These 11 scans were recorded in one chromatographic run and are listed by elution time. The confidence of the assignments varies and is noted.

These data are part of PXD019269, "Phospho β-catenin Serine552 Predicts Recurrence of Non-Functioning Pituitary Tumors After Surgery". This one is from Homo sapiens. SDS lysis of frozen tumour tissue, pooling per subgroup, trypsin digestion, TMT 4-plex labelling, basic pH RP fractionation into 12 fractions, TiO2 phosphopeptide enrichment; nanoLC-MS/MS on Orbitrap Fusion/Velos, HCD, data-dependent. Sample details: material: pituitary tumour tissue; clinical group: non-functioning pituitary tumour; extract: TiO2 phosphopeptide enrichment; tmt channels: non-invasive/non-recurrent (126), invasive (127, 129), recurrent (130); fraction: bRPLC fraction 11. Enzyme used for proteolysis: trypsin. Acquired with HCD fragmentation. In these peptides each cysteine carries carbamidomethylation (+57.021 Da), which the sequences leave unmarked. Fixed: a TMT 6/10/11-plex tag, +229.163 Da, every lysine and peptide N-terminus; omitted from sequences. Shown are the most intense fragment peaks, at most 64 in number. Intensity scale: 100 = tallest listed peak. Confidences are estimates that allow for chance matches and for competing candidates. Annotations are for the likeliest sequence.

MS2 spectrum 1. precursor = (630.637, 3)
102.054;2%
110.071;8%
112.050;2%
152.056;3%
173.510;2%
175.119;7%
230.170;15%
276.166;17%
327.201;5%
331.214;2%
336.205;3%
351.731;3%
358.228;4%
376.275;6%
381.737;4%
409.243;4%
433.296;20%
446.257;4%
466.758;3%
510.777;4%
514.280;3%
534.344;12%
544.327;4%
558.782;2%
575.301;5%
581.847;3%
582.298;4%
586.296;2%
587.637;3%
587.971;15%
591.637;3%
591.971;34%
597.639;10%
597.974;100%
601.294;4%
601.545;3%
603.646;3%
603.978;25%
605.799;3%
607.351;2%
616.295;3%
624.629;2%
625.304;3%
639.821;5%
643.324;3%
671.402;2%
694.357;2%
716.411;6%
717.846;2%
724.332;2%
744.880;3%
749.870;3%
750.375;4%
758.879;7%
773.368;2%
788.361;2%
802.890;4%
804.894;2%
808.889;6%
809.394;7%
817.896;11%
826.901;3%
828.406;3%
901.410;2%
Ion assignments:
| m/z | ion |
|---|---|
| 597.974 | parent-H3PO4+++ |
| 276.166 | y2 |
| 230.170 | cleaved tag |
| 758.879 | b9-H3PO4++ |
| 175.119 | y1 |
| 575.301 | y7++ |
| 639.821 | y8++ |
| 510.777 | y6++ |
| 446.257 | y5++ |
| 381.737 | y4++ |
| 358.228 | b1 |
| 514.280 | b3-H3PO4 |
| 643.324 | b4-H3PO4 |
| 624.629 | parent-H2O+++ |
| 102.054 | imm E |
| 901.410 | b6-H3PO4 |
| 717.846 | y10-H3PO4++ |
| 694.357 | b8-H3PO4++ |
First choice: QSS(ph)EEEEKETR
Confidence: 0.55
Competing matches: QS(ph)SEEEEKETR (0.40)
Measured neutral mass: 1888.889 Da

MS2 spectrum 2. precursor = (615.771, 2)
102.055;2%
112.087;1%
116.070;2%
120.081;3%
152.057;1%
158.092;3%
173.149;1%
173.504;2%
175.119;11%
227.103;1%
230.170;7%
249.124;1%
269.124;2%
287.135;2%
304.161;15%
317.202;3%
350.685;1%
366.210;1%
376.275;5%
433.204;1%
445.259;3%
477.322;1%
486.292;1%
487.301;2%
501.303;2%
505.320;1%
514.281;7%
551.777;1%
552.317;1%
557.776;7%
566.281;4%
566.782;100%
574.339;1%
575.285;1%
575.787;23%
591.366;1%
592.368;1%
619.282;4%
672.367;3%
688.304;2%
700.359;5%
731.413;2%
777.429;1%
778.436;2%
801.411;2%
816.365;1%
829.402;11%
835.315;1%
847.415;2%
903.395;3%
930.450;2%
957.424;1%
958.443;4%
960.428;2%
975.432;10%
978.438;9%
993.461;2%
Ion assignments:
| m/z | ion |
|---|---|
| 566.782 | parent-H3PO4++ |
| 304.161 | y2 |
| 175.119 | y1 |
| 829.402 | b5-H3PO4 |
| 230.170 | cleaved tag |
| 514.281 | b3-H3PO4 |
| 700.359 | b4-H3PO4 |
| 958.443 | b6-H3PO4 |
| 619.282 | y4 |
| 317.202 | b1 |
| 445.259 | b2 |
| 158.092 | y1-NH3 |
| 102.055 | imm E |
| 287.135 | y2-NH3 |
| 688.304 | y5-H3PO4 |
| 433.204 | y3 |
| 112.087 | imm R-NH3 |
| 816.365 | y6-H3PO4 |
First choice: SQS(ph)WEER
Confidence: 0.95
Competing matches: none close
Backbone bonds with an ion: 6 of 6 | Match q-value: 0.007 | Measured neutral mass: 1229.527 Da

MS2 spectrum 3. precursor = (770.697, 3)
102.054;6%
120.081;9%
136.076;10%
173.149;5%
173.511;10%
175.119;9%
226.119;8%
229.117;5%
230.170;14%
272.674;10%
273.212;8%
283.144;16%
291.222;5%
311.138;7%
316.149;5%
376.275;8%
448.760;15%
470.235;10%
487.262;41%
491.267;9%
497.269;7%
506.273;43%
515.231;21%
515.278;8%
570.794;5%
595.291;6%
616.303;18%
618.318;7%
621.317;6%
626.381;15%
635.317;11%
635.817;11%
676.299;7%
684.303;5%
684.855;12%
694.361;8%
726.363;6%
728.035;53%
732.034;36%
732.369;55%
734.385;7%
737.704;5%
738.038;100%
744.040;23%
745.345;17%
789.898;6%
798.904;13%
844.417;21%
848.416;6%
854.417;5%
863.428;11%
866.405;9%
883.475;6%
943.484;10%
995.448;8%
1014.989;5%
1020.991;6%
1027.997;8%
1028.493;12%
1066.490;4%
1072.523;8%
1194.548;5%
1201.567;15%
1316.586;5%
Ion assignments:
| m/z | ion |
|---|---|
| 738.038 | parent-H3PO4+++ |
| 506.273 | b8-H3PO4++ |
| 487.262 | y4 |
| 844.417 | y7 |
| 616.303 | y5 |
| 745.345 | y6 |
| 626.381 | b4-NH3 |
| 448.760 | b7-H3PO4++ |
| 1201.567 | y10 |
| 230.170 | cleaved tag |
| 798.904 | b13-H3PO4++ |
| 684.855 | b11-H3PO4++ |
| 863.428 | b14-H3PO4++ |
| 635.817 | b10-H3PO4++ isotope |
| 635.317 | b10-H3PO4++ |
| 272.674 | b3++ |
| 943.484 | y8 |
| 470.235 | y4-NH3 |
| 175.119 | y1 |
| 1072.523 | y9 |
| 226.119 | int. PQ |
| 273.212 | a1 |
| 734.385 | b12-H3PO4++ |
| 102.054 | imm E |
| 1316.586 | y11 |
| 570.794 | b9-H3PO4++ |
| 229.117 | int. EV |
| 684.303 | b10++ |
First choice: ASRVPSS(ph)DEEVVEEPQSR
Confidence: 0.75
Competing matches: ASRVPS(ph)SDEEVVEEPQSR (0.20)
Measured neutral mass: 2309.069 Da

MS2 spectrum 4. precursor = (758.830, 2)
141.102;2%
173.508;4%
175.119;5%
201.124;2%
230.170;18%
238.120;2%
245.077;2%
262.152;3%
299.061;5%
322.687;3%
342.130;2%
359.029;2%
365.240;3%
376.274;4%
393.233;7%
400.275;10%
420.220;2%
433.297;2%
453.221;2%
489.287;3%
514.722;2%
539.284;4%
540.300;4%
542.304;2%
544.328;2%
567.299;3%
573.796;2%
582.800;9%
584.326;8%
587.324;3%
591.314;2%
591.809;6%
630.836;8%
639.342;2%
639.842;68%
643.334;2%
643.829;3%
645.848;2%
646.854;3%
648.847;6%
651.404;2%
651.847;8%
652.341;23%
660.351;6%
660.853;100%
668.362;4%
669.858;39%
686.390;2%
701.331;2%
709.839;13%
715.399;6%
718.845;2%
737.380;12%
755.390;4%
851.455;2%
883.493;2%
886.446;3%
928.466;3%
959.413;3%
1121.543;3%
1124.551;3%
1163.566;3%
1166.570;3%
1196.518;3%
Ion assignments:
| m/z | ion |
|---|---|
| 230.170 | cleaved tag |
| 709.839 | parent-H3PO4++ |
| 737.380 | b4-H3PO4 |
| 584.326 | y5-H3PO4 |
| 393.233 | b1 |
| 175.119 | y1 |
| 668.362 | b3 |
| 540.300 | b2 |
| 262.152 | y2 |
| 365.240 | a1 |
First choice: YFQS(ph)PS(ph)RSR
Confidence: 0.70
Competing matches: YFQS(ph)PSRS(ph)R (0.15)
Measured neutral mass: 1515.645 Da

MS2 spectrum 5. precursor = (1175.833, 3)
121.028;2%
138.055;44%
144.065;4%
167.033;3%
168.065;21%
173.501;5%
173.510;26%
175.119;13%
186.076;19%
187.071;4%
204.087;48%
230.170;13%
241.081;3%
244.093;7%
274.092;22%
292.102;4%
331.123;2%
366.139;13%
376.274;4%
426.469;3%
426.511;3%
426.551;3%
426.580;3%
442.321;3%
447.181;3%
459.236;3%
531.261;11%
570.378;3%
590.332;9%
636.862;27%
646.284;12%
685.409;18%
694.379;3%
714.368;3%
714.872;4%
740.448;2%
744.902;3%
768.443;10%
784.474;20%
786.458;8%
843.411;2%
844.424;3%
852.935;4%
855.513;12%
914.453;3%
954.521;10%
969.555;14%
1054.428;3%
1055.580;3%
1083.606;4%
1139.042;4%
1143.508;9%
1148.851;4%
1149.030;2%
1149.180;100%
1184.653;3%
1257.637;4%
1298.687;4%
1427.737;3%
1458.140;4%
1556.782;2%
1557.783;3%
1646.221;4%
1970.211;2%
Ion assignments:
| m/z | ion |
|---|---|
| 636.862 | y10++ |
| 230.170 | cleaved tag |
| 175.119 | y1 |
| 646.284 | b4 |
| 531.261 | b3 |
| 1139.042 | y19++ |
| 852.935 | y14++ |
| 744.902 | y12++ |
| 844.424 | y14-NH3++ |
| 694.379 | y11++ |
First choice: GEDDY(ph)NMDENEAESETDKQAALAGNDR
Confidence: 0.80
Competing matches: none close
Measured neutral mass: 3524.477 Da

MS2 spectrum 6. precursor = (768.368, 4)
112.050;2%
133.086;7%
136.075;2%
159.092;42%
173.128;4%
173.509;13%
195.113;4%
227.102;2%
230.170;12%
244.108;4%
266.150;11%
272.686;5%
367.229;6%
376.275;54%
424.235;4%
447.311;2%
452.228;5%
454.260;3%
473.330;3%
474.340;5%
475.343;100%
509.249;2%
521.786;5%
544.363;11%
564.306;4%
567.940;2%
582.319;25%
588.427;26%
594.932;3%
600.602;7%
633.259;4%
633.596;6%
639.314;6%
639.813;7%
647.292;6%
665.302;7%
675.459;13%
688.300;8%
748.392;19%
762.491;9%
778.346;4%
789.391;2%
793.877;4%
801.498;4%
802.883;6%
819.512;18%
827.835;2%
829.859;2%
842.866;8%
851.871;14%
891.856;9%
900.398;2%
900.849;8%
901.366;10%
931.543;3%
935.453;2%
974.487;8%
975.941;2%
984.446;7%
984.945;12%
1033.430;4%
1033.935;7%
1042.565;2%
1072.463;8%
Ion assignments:
| m/z | ion |
|---|---|
| 475.343 | y2 |
| 376.275 | y1 |
| 159.092 | imm W |
| 588.427 | y3 |
| 582.319 | b3 |
| 748.392 | b5-H3PO4 |
| 819.512 | y6 |
| 851.871 | b13-H3PO4++ |
| 675.459 | y4 |
| 984.945 | b16-H3PO4++ isotope |
| 230.170 | cleaved tag |
| 266.150 | int. PPA |
| 762.491 | y5 |
| 891.856 | b13-H2O++ |
| 974.487 | b7-H3PO4 |
| 1072.463 | b7 |
| 688.300 | b10-H3PO4++ |
| 984.446 | b16-H3PO4++ |
| 1033.935 | b16++ isotope |
| 633.596 | b14+++ isotope |
| 367.229 | b1 |
| 452.228 | int. PPAW |
| 801.498 | y6-H2O |
| 564.306 | b3-H2O |
| 633.259 | b14+++ |
| 1033.430 | b16++ |
| 244.108 | int. WG |
| 195.113 | int. PP |
| 454.260 | b2 |
| 227.102 | int. PE |
| 509.249 | int. PPAWG |
| 900.398 | b14-H3PO4++ |
First choice: HSQPS(ph)PEPHS(ph)PTEPPAWGSSIVK
Confidence: 0.98
Competing matches: none close
Backbone bonds with an ion: 12 of 22 | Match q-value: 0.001 | Measured neutral mass: 3069.443 Da

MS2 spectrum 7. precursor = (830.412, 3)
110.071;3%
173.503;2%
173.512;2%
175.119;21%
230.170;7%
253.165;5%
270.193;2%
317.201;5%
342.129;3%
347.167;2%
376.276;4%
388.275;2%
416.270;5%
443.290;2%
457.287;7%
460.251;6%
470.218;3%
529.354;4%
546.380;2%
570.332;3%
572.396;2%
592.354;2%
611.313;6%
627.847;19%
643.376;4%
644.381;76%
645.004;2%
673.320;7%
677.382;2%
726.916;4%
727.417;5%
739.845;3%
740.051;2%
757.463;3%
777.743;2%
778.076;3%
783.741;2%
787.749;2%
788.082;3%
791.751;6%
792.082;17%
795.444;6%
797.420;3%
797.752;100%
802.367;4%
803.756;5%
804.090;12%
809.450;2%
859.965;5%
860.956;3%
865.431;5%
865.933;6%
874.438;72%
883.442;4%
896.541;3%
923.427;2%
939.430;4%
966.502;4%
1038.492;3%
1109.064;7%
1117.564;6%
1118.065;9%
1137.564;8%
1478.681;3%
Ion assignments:
| m/z | ion |
|---|---|
| 797.752 | parent-H3PO4+++ |
| 644.381 | b4 |
| 874.438 | y16-H3PO4++ |
| 175.119 | y1 |
| 627.847 | b9++ |
| 1137.564 | y11-H3PO4 |
| 230.170 | cleaved tag |
| 457.287 | b6++ |
| 673.320 | y7-H3PO4 |
| 1109.064 | b19-H3PO4++ |
| 460.251 | y4 |
| 795.444 | b12++ |
| 859.965 | b13++ |
| 727.417 | b11++ isotope |
| 317.201 | b1 |
| 416.270 | b2 |
| 966.502 | b16-H3PO4++ |
| 529.354 | b3 |
| 939.430 | y9-H3PO4 |
| 726.916 | b11++ |
| 802.367 | y8-H3PO4 |
| 1478.681 | y14-H3PO4 |
| 1038.492 | y10-H3PO4 |
| 570.332 | b8++ |
| 342.129 | int. PED |
| 757.463 | b5 |
| 110.071 | imm H |
| 896.541 | b6-NH3 |
| 739.845 | y14-H3PO4++ |
| 470.218 | y9-H3PO4++ |
| 923.427 | y16++ |
| 270.193 | int. LR |
| 677.382 | b10++ |
| 347.167 | y3 |
| 388.275 | a2 |
First choice: SVIDLRPEDVVHESGS(ph)LGDR
Confidence: 0.50
Competing matches: SVIDLRPEDVVHES(ph)GSLGDR (0.50)
Measured neutral mass: 2488.214 Da

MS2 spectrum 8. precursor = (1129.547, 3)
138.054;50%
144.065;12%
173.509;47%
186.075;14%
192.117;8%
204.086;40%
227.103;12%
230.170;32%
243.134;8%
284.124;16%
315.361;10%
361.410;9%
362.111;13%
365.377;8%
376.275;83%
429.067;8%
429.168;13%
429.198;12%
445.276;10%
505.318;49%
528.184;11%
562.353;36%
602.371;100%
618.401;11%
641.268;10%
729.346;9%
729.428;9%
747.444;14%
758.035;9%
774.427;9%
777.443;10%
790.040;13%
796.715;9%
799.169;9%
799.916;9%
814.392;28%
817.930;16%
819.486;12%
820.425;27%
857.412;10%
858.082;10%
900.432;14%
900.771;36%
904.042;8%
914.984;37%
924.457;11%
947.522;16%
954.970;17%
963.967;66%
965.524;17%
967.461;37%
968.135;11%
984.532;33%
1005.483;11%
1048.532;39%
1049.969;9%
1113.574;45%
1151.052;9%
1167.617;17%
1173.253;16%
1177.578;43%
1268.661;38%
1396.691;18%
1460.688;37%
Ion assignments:
| m/z | ion |
|---|---|
| 376.275 | y1 |
| 963.967 | y15++ |
| 1113.574 | b8-CH4SO |
| 1177.578 | b8 |
| 1048.532 | b7 |
| 1268.661 | y9 |
| 1460.688 | b11 |
| 914.984 | y15-H3PO4++ |
| 562.353 | y2 |
| 984.532 | b7-CH4SO |
| 230.170 | cleaved tag |
| 820.425 | b5 |
| 1396.691 | b11-CH4SO |
| 954.970 | y15-H2O++ |
| 965.524 | y6 |
| 1167.617 | y8 |
| 817.930 | y13-H3PO4++ |
| 947.522 | y6-H2O |
| 284.124 | int. EPG |
| 362.111 | int. PPS(ph) |
| 445.276 | a2 |
| 777.443 | y4 |
First choice: GWM(ox)SILDEPGEPPS(ph)PSLTTTSTSQWK
Confidence: 0.70
Competing matches: GWM(ox)SILDEPGEPPSPS(ph)LTTTSTSQWK (0.20)
Measured neutral mass: 3385.619 Da

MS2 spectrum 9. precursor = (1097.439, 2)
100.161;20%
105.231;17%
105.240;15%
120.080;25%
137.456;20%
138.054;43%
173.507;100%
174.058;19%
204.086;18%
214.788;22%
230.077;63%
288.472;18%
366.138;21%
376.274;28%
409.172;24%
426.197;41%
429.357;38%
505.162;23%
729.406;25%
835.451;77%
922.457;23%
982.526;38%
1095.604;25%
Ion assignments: no assignments
First choice: no peptide assigned
Measured neutral mass: 2192.863 Da

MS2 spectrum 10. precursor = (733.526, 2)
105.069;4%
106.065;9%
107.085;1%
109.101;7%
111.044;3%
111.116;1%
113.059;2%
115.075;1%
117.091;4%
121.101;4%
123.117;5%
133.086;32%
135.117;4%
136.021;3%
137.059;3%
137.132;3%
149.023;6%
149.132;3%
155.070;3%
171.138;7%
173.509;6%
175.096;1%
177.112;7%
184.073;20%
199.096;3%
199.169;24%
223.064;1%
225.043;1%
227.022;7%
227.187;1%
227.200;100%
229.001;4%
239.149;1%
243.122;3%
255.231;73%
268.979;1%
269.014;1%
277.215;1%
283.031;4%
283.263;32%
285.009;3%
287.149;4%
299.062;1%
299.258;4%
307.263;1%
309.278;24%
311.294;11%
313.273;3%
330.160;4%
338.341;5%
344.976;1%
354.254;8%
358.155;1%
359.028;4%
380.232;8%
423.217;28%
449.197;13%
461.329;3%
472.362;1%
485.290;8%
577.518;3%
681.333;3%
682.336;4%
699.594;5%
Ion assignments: no assignments
First choice: unidentified
Measured neutral mass: 1465.037 Da

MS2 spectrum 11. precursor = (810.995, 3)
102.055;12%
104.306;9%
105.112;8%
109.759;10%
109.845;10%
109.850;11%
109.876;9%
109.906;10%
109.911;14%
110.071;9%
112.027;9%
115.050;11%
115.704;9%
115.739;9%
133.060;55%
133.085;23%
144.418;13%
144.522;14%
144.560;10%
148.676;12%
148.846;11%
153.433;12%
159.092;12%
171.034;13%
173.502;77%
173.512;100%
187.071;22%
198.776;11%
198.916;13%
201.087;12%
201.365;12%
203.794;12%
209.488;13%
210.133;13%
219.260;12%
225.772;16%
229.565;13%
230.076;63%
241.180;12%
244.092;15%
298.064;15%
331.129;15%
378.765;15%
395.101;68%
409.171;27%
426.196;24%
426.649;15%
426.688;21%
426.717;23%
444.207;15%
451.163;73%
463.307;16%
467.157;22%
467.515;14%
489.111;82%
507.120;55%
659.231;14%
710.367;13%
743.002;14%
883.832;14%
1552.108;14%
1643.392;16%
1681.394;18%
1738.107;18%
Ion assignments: no assignments
First choice: unknown
Measured neutral mass: 2429.963 Da